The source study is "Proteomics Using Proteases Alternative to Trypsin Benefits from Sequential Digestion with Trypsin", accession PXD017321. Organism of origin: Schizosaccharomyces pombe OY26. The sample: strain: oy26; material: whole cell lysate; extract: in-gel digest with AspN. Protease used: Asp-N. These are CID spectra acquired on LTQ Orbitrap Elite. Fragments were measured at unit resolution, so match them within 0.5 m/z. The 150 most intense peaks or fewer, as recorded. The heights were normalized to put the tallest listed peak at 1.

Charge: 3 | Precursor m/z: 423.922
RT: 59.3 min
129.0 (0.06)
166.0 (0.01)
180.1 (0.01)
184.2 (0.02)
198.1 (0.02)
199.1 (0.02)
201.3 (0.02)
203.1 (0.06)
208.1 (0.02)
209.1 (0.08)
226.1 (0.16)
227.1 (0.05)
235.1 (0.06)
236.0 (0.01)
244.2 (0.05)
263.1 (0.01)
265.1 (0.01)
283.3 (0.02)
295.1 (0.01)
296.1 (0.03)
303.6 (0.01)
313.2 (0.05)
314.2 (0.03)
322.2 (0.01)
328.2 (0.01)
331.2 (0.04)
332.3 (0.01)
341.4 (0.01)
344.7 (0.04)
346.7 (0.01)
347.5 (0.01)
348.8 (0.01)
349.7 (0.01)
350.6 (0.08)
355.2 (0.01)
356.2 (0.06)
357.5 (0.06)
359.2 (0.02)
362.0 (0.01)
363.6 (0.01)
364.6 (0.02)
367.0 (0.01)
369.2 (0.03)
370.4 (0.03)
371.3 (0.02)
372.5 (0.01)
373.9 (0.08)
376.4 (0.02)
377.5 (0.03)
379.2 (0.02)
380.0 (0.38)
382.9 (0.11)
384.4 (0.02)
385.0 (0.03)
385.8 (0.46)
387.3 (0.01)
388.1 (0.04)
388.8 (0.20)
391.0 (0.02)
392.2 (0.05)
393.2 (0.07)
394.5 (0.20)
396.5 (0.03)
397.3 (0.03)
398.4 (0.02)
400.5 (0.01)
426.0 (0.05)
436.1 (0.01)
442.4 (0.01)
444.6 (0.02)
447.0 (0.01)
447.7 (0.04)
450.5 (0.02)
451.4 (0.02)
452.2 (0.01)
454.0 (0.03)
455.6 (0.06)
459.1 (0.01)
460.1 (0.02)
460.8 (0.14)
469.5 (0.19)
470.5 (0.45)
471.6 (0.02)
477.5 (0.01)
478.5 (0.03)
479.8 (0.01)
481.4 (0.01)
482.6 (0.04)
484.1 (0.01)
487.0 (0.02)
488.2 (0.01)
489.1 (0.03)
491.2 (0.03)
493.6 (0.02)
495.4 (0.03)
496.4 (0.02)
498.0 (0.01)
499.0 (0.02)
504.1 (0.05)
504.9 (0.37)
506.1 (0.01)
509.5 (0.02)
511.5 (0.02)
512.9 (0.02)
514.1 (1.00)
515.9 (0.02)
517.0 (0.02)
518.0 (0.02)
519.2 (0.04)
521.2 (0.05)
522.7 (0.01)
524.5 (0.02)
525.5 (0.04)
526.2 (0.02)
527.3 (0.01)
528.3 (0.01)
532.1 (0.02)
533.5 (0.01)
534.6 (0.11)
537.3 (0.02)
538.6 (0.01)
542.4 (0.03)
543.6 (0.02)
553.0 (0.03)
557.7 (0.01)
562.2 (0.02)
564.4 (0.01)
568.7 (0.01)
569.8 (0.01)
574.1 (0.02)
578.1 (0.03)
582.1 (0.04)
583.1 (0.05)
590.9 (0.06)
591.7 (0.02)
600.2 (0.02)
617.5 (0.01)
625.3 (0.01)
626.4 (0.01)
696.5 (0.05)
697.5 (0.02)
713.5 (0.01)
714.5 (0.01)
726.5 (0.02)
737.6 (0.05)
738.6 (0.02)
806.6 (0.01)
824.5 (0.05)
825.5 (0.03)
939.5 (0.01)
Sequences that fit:
1. DKSPERLLKLA (99%)
PTMs: none | Chemical formula: C56H100N16O17 | Calculated monoisotopic mass: 1268.7452 Da | Explained intensity: 40% | Cleavages seen: 4 of 10 | Source protein: Negative regulator of ofd1 (nro1, Q9USJ7) | Measured neutral mass: 1268.744 Da | Residues the ladder does not order: S3-K9
Peak annotations:
| m/z | ion |
|---|---|
| 203.1 | y2 |
| 514.1 | y9(2+) |
| 385.8 | y10(3+) |
| 244.2 | b2 |
| 534.6 | b9(2+) |
| 394.5 | b10(3+) |
| 504.9 | y9-H2O(2+) |
| 226.1 | b2-H2O |
| 470.5 | y8(2+) or b8(2+) |